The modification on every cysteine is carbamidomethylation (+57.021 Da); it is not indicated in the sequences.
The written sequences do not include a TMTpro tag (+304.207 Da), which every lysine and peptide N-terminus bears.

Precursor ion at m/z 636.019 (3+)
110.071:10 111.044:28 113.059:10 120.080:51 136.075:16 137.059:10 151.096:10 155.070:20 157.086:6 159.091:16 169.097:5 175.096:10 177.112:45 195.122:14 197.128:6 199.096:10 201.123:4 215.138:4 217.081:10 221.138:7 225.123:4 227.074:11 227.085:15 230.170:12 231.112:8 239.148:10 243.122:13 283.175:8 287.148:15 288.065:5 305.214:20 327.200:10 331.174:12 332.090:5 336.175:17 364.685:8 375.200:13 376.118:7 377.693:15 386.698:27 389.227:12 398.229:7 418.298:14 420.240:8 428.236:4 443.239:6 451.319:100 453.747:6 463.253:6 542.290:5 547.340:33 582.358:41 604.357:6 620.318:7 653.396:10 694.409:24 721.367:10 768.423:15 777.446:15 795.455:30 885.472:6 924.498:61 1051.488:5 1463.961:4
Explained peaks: 451.32 (y1 +K), 582.36 (y2 +M), 653.40 (y3 +A), 327.20 (y3²⁺), 768.42 (y4 +D), 418.30 (b1 +L), 547.34 (b2 +E), 694.41 (b3 +F), 795.46 (b4 +T), 924.50 (b5 +E), 777.45 (b4-H2O), 197.13 (internal-LT-H2O), 215.14 (internal-LT), 217.08 (internal-TD), 120.08 (immonium F), 305.21 (whole tag)
Putative peptide: LEFTELTDAMK
P(correct): 99%
Modified residues: only the fixed ones
Chemical formula: C73[13C]14H142N14[15N]4O26S
Theoretical neutral mass: 1905.0414 Da
Cleavages seen: 9 of 10
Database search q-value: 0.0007
Measured neutral mass: 1905.035 Da

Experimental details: Digestion was done with trypsin. The experiment used Orbitrap Exploris 480 as its mass spectrometer. The software merged each recognised isotope cluster into one peak at charge 1.